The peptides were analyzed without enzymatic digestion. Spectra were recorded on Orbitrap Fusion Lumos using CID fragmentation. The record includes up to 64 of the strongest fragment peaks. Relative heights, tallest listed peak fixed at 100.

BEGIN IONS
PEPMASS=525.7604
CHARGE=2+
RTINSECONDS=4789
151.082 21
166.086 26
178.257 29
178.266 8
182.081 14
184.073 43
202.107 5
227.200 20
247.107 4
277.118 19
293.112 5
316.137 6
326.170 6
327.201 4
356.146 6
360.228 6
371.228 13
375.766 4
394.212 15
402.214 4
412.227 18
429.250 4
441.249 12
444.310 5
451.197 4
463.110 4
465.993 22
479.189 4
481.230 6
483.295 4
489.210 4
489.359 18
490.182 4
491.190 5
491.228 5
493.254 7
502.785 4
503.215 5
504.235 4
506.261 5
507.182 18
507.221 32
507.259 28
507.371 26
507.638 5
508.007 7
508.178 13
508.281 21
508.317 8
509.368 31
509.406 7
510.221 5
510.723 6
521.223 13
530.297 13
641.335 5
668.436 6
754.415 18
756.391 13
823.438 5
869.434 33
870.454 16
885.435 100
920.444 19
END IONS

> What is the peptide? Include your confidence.
  LPFATPEEF, confident

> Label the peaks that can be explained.
885.435 is b8+; 166.086 is y1+; 277.118 is y2-H2O+; 521.223 is y4+; 530.297 is b5+; 756.391 is b7+; 356.146 is PEE internal; 503.215 is y4-H2O+; 429.250 is b4+